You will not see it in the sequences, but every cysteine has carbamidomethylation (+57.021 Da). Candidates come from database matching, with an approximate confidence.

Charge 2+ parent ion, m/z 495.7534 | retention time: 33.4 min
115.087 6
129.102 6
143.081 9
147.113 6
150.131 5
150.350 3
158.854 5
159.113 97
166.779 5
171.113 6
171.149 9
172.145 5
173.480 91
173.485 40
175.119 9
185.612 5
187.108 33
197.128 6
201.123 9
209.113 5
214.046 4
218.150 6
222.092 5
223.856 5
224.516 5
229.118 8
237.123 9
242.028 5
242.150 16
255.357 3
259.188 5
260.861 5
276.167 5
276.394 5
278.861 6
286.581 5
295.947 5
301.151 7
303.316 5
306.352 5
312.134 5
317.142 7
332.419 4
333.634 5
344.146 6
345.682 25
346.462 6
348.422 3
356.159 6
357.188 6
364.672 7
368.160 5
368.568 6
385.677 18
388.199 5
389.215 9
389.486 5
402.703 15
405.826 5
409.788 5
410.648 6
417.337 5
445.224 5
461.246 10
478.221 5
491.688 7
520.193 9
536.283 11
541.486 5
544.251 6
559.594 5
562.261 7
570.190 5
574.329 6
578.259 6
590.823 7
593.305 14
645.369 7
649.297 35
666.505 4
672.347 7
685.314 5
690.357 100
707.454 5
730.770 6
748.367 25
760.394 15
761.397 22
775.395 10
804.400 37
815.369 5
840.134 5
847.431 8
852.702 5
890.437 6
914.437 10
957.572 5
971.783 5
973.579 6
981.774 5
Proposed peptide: SVNPGFGGQK
Conf.: secure, 99%
Competing matches: nothing close
Mods: none
Formula: C43H67N13O14
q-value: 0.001
Specificity: one end was not made by the enzyme
Stretches of unproven order: S1-V2, G7-Q9
Explained peaks: 129.102 = y1-H2O | 147.113 = y1 | 159.113 = a2 | 187.108 = b2 | 301.151 = b3 | 345.682 = y7 2+ | 389.215 = y4 | 402.703 = y8 2+ | 536.283 = y5 | 544.251 = internal PGFGGQ | 593.305 = y6 | 690.357 = y7 | 804.400 = y8

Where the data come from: The analysed material came from Chlamydomonas reinhardtii. Experimental condition: material: soluble secretome of mating gametes; extract: SDS-PAGE gel slice, tryptic digest. Protease: trypsin. Instrument and fragmentation method: Orbitrap Fusion, HCD.